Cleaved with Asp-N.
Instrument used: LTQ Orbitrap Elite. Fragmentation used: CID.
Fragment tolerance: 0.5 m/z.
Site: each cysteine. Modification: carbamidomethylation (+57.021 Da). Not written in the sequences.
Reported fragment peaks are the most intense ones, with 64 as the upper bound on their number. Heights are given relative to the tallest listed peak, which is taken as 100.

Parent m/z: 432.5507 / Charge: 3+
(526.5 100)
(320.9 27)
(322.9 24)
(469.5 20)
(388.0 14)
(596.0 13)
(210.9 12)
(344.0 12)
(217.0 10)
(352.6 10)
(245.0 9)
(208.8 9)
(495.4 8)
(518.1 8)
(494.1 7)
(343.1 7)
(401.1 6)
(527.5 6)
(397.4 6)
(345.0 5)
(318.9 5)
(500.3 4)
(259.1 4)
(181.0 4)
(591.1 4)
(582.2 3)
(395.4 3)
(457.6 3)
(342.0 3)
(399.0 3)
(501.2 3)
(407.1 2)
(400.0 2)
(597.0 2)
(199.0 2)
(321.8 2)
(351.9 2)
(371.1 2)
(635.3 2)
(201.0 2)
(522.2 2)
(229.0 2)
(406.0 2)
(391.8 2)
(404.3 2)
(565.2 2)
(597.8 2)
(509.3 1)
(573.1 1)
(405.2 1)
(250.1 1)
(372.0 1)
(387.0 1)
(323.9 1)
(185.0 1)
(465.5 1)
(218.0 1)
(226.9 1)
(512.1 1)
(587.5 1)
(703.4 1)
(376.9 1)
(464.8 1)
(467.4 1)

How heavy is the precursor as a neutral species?
1294.630 Da, which is the difference m/z − 1.00728 multiplied by 3.

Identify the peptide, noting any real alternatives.
* DENYAWLRKT	confident

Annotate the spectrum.
217.0 → a2
245.0 → b2
342.0 → b3-NH3
352.6 → y5++
388.0 → y6++
469.5 → y7++
500.3 → y4-NH3
526.5 → y8++
591.1 → y9++

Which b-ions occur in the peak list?
b2.